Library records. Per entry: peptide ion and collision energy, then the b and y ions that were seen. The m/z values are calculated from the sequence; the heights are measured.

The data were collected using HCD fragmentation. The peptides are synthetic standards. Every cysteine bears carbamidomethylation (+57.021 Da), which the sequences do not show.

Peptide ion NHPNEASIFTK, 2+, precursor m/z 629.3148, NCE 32
147.113 = 90 <y(1)>
248.160 = 160 <y(2)>
252.109 = 1000 <b(2)>
349.162 = 20 <b(3)>
375.662 = 10 <b(7)^2>
395.229 = 120 <y(3)>
503.764 = 110 <y(9)^2>
508.313 = 40 <y(4)>
572.293 = 80 <y(10)^2>
592.247 = 30 <b(5)>
595.345 = 50 <y(5)>
663.284 = 20 <b(6)>
666.382 = 50 <y(6)>
750.317 = 60 <b(7)>
795.425 = 40 <y(7)>
863.401 = 90 <b(8)>
909.468 = 60 <y(8)>
1006.520 = 900 <y(9)>
1010.469 = 60 <b(9)>
1111.517 = 10 <b(10)>

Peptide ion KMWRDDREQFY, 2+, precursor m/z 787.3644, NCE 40
182.081 = 1000 <y(1)>
260.143 = 259 <b(2)>
329.150 = 444 <y(2)>
446.222 = 222 <b(3)>
494.743 = 370 <b(7)^2>
559.264 = 593 <b(8)^2>
602.323 = 333 <b(4)>
623.293 = 222 <b(9)^2>
657.797 = 148 <y(9)^2>
696.828 = 148 <b(10)^2>
717.350 = 481 <b(5)>
723.317 = 74 <y(10)^2>
742.352 = 926 <y(5)>
832.377 = 815 <b(6)>
857.379 = 926 <y(6)>
972.406 = 556 <y(7)>
1117.521 = 185 <b(8)>

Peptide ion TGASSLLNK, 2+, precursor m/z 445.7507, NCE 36
147.113 = 120 <y(1)>
159.076 = 1000 <b(2)>
230.114 = 120 <b(3)>
261.156 = 560 <y(2)>
317.146 = 10 <b(4)>
331.198 = 50 <y(6)^2>
374.240 = 300 <y(3)>
487.324 = 120 <y(4)>
574.356 = 170 <y(5)>
661.388 = 290 <y(6)>
732.425 = 130 <y(7)>
789.446 = 170 <y(8)>

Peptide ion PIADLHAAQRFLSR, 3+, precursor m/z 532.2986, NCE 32
175.119 = 40 <y(1)>
211.144 = 100 <b(2)>
282.181 = 20 <b(3)>
397.208 = 30 <b(4)>
439.254 = 20 <y(7)^2>
474.772 = 50 <y(8)^2>
522.303 = 20 <y(4)>
543.302 = 110 <y(9)^2>
599.844 = 350 <y(10)^2>
657.357 = 160 <y(11)^2>
692.876 = 1000 <y(12)^2>
749.418 = 300 <y(13)^2>

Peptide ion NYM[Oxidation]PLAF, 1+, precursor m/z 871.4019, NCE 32
237.123 = 180 <y(2)>
278.114 = 550 <b(2)>
350.207 = 80 <y(3)>
425.149 = 1000 <b(3)>
447.260 = 970 <y(4)>
522.202 = 80 <b(4)>
594.296 = 80 <y(5)>
635.286 = 90 <b(5)>
706.323 = 80 <b(6)>

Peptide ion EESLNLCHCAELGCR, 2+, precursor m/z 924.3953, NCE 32
175.119 = 144 <y(1)>
259.092 = 165 <b(2)>
346.124 = 82 <b(3)>
392.171 = 351 <y(3)>
501.716 = 186 <y(8)^2>
505.255 = 402 <y(4)>
581.731 = 206 <y(9)^2>
634.298 = 217 <y(5)>
638.273 = 155 <y(10)^2>
695.295 = 320 <y(11)^2>
705.335 = 299 <y(6)>
751.837 = 134 <y(12)^2>
757.324 = 52 <b(13)^2>
795.353 = 433 <y(13)^2>
859.874 = 72 <y(14)^2>
865.365 = 845 <y(7)>
983.425 = 52 <b(8)>
1002.424 = 990 <y(8)>
1162.455 = 1000 <y(9)>
1275.539 = 433 <y(10)>
1343.536 = 175 <b(11)>
1389.582 = 454 <y(11)>

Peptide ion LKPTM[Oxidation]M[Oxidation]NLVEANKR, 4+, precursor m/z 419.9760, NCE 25
175.119 = 80 <y(1)>
242.186 = 230 <b(2)>
244.651 = 90 <y(4)^2>
294.165 = 30 <b(5)^2>
303.214 = 30 <y(2)>
309.172 = 110 <y(5)^2>
358.706 = 280 <y(6)^2>
364.194 = 40 <y(9)^3>
413.206 = 20 <y(10)^3>
415.248 = 170 <y(7)^2>
417.257 = 80 <y(3)>
424.704 = 100 <b(7)^2>
440.287 = 20 <b(4)>
446.888 = 20 <y(11)^3>
472.270 = 200 <y(8)^2>
479.239 = 1000 <y(12)^3>
481.246 = 10 <b(8)^2>
488.294 = 250 <y(4)>
521.938 = 450 <y(13)^3>
545.787 = 170 <y(9)^2>
617.337 = 750 <y(5)>
619.305 = 40 <y(10)^2>
669.829 = 80 <y(11)^2>
716.405 = 300 <y(6)>
718.355 = 20 <y(12)^2>
829.489 = 20 <y(7)>
848.400 = 70 <b(7)>

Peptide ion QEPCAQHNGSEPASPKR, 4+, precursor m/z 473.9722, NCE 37
175.119 = 370 <y(1)>
200.637 = 130 <y(3)^2>
244.153 = 100 <y(4)^2>
258.108 = 40 <b(2)>
303.214 = 90 <y(2)>
328.198 = 420 <y(6)^2>
393.867 = 20 <y(11)^3>
400.267 = 560 <y(3)>
464.746 = 20 <y(9)^2>
487.299 = 650 <y(4)>
521.767 = 30 <y(10)^2>
558.336 = 430 <y(5)>
590.297 = 80 <y(11)^2>
655.389 = 1000 <y(6)>
668.273 = 30 <b(12)^2>
689.845 = 40 <y(13)^2>
769.860 = 40 <y(14)^2>
784.431 = 70 <y(7)>
871.463 = 50 <y(8)>
928.485 = 120 <y(9)>
1042.528 = 70 <y(10)>
1179.587 = 30 <y(11)>